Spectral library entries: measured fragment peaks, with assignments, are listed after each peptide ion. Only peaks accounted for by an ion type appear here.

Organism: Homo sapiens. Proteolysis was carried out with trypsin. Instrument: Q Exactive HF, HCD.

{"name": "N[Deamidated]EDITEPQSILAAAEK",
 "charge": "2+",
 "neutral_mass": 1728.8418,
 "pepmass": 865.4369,
 "moz": [129.103, 147.114, 201.125, 217.083, 226.119, 229.120, 245.078, 347.193, 360.105, 418.229, 445.194, 473.189, 489.274, 556.229, 574.241, 602.355, 685.266, 802.457, 1027.578, 1156.624, 1257.685],
 "y": [150, 122, 177, 95, 83, 81, 224, 80, 864, 96, 191, 139, 139, 94, 86, 152, 120, 136, 1000, 193, 348],
 "label": ["y1-H2O", "y1", "internal SI", "a2", "internal PQ", "internal DI", "b2", "y3", "b3", "y4", "a4", "b4", "y5", "b5-H2O", "b5", "y6", "b6-H2O", "y8", "y10", "y11", "y12"]}
Assignment confidence: firm, 98%